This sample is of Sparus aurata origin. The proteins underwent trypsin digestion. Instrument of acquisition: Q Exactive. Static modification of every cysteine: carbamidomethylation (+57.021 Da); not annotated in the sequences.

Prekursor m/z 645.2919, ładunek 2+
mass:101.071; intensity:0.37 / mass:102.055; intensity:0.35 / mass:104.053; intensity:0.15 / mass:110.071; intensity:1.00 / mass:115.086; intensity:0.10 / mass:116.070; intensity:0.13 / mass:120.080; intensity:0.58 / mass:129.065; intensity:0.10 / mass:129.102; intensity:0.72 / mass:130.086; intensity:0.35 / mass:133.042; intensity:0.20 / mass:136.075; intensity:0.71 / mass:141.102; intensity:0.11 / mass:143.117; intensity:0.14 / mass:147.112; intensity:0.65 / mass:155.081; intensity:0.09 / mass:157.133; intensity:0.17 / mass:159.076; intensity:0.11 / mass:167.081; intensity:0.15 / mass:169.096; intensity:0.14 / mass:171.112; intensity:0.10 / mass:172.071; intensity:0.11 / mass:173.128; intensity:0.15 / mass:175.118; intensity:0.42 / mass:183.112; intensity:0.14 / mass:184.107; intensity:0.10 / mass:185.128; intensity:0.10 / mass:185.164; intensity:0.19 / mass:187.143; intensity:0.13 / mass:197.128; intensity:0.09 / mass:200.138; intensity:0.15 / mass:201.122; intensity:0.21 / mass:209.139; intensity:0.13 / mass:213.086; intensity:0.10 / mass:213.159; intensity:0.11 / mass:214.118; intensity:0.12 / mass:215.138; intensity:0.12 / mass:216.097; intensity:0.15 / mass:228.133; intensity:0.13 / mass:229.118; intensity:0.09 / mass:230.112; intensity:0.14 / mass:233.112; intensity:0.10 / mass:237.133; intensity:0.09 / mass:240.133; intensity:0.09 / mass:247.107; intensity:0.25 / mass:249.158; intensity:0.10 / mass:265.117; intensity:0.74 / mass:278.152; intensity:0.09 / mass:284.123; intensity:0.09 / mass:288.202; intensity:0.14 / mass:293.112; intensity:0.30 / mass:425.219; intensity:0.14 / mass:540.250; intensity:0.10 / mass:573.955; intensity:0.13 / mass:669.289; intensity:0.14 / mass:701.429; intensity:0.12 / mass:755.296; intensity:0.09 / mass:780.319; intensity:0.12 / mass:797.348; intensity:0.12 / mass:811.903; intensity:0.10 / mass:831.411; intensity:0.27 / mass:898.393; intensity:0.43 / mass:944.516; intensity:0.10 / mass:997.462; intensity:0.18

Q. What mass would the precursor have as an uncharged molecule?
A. Using (m/z − 1.00728) × 2, the mass is 1288.569 Da.

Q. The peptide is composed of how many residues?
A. Length: 10 residues.

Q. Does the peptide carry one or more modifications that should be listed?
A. The answer is no.

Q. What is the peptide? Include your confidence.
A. EYVTQEDFMK
How sure: 99%

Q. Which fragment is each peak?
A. 265.12 = a2, 129.10 = y1-18, 136.08 = immonium Y, 147.11 = y1, 120.08 = immonium F, 898.39 = y7, 101.07 = immonium Q, 130.09 = y1-17, 102.06 = a1, 293.11 = b2, 997.46 = y8, 104.05 = immonium M, 669.29 = y5, 425.22 = y3, 797.35 = y6, 780.32 = y6-17, 540.25 = y4, 278.15 = y2

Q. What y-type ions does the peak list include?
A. y1, y2, y3, y4, y5, y6, y7 and y8.

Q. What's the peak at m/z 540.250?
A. The ion y4 accounts for m/z 540.250: the last 4 residues (DFMK), charge 1+.

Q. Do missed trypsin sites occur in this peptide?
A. There are none.

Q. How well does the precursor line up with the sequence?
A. Calc. m/z 645.2896, error +3.6 ppm.